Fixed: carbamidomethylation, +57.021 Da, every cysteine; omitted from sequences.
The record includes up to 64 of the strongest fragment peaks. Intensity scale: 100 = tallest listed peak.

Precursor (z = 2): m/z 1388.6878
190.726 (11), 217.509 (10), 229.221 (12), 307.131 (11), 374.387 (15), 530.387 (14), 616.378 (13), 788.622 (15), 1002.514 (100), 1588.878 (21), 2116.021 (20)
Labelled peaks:
mz,ion
616.378,y6
1002.514,y10
1588.878,y15
2116.021,y20-H2O
Sequences that fit:
#1 GGDVLSNEEGTEFVQVIAADEGVSVVR 60%
Observed mass: 2775.361 Da

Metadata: Digestion protease: trypsin.